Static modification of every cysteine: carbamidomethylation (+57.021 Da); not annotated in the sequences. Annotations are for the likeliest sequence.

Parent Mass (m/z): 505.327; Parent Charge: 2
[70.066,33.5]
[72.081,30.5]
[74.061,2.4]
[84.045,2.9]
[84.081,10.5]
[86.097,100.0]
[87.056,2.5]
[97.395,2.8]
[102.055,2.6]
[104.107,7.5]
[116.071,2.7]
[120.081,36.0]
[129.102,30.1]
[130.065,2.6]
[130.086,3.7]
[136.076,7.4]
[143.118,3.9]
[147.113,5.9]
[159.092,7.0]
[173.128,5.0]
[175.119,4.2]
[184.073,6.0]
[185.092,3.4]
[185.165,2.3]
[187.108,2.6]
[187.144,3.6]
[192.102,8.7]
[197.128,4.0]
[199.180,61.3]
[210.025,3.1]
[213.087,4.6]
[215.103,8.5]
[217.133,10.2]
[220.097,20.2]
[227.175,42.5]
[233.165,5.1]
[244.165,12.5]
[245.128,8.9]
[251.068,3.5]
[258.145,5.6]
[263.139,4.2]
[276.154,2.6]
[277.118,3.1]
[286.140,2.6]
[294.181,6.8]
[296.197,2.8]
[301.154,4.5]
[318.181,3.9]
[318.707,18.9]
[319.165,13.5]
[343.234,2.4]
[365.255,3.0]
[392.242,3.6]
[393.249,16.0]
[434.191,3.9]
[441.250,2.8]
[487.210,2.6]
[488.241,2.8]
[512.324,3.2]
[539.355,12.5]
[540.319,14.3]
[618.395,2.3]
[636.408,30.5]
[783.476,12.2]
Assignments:
- Imm-P, 70.066
- Imm-V, 72.081
- Imm-K-NH3, 84.081
- Imm-L/I, 86.097
- Imm-F, 120.081
- y(1)-H2O, 129.102
- y(1)-NH3, 130.086
- y(1), 147.113
- internal-PV, 197.128
- a(2), 199.180
- internal-FP-CO, 217.133
- b(2), 227.175
- y(2), 244.165
- internal-FP, 245.128
- internal-PPV, 294.181
- internal-PVV, 296.197
- y(6)^2, 318.707
- y(3), 343.234
- y(7)^2, 392.242
- internal-PPVV, 393.249
- internal-FPPV, 441.250
- y(5), 539.355
- y(6), 636.408
- y(7), 783.476
Match: ILFPPVVPK 99%
Calculated mass: 1008.6372 Da
Bonds covered: 6 of 8
Source protein: phosphoglycerate mutase (2,3-diphosphoglycerate-independent) (PLOB_00025406, A0ABN8NUB7)
Taxon: Porites lobata
Cleavage: one end was not made by the enzyme

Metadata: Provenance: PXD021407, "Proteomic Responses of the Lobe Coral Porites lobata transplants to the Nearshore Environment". Taxon: Porites lobata. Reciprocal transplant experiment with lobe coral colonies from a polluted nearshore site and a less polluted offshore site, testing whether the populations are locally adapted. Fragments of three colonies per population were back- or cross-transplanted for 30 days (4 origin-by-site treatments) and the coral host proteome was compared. Experimental condition: material: coral fragment; extract: host S9 post-mitochondrial protein fraction, tryptic digest. Proteolysis: trypsin. These are HCD spectra acquired on Q Exactive.